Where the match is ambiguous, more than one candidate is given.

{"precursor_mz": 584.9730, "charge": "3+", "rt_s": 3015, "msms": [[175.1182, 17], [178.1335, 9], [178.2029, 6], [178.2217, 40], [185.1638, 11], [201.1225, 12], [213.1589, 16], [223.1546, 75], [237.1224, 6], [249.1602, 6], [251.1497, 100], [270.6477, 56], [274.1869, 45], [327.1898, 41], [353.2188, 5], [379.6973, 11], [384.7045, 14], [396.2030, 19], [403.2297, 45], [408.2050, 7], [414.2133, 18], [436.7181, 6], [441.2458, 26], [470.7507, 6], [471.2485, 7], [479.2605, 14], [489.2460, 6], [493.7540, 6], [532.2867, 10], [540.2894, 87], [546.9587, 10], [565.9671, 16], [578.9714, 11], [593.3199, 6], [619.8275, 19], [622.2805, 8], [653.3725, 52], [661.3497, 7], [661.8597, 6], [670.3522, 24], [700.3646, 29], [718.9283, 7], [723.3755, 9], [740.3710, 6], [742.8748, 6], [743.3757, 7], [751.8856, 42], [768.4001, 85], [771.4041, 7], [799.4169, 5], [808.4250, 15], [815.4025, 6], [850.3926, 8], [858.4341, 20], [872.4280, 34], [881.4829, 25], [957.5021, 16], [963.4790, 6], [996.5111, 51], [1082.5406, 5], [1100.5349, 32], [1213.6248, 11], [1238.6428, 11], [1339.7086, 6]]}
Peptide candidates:
  HLYTK(+114.04)DIDIHEVR	0.99
Mass error: +1.0 ppm
Matched intensity: 76%
Species: Homo sapiens
Measured neutral mass: 1751.897 Da
Stretches of unproven order: none
Annotated peaks:
y_1: 175.1182
a_2: 223.1546
b_2: 251.1497
y_4^2+: 270.6477
y_2: 274.1869
y_5^2+: 327.1898
y_6^2+: 384.7045
b_3-H2O: 396.2030
y_3: 403.2297
b_3: 414.2133
b_6^2+: 436.7181
y_7^2+: 441.2458
int IDIH: 479.2605
y_4: 540.2894
prec-H2O^3+: 578.9714
y_9^2+: 619.8275
int YTK(+114.04)D: 622.2805
y_5: 653.3725
y_10-H2O^2+: 661.3497
y_10^2+: 670.3522
b_11^2+: 740.3710
y_11-H2O^2+: 742.8748
y_11-NH3^2+: 743.3757
y_11^2+: 751.8856
y_6: 768.4001
y_12-H2O^2+: 799.4169
y_12^2+: 808.4250
b_6: 872.4280
y_7: 881.4829
y_8: 996.5111
b_8: 1100.5349
b_9: 1213.6248
y_9: 1238.6428

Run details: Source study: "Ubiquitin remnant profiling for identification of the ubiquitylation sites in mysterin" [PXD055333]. Organism of origin: Homo sapiens. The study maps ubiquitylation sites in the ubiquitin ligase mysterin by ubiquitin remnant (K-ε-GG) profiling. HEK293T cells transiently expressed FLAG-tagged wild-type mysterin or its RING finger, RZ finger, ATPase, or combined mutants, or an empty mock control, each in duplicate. The sample: strain: HEK293T; material: cells; genotype: mysterin RZ finger mutant (H4509A) overexpression; extract: K-ε-GG ubiquitin remnant peptide enrichment. Enzyme: trypsin. Acquired on Orbitrap Fusion Lumos with HCD.